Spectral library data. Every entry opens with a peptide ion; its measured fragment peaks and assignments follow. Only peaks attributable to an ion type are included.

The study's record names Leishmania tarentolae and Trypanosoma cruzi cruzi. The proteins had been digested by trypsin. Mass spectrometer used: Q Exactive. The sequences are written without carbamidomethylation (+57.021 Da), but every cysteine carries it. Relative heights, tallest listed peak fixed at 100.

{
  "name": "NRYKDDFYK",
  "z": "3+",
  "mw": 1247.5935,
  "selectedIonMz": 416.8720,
  "msms": [[87.056, 13, "a1"], [120.081, 81, "imm F"], [129.102, 99, "y1-H2O"], [130.087, 46, "y1-NH3"], [136.075, 100, "imm Y"], [147.113, 41, "y1"], [254.125, 37, "b2-NH3"], [271.151, 27, "b2"], [310.175, 34, "y2"], [330.167, 16, "b5-H2O^2"], [396.681, 16, "b6^2"], [434.213, 23, "b3"], [457.244, 17, "y3"], [687.298, 23, "y5"], [792.360, 17, "b6"]]
}
ID confidence: high

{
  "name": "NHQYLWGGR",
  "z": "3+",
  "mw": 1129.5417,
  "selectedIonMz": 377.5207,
  "msms": [[86.097, 100, "imm L/I"], [136.075, 23, "imm Y"], [158.094, 15, "y1-NH3"], [159.091, 61, "imm W"], [175.119, 34, "y1"], [252.109, 56, "b2"], [289.161, 54, "y3"], [380.167, 44, "b3"], [475.241, 59, "y4"], [543.226, 25, "b4"]]
}
ID confidence: high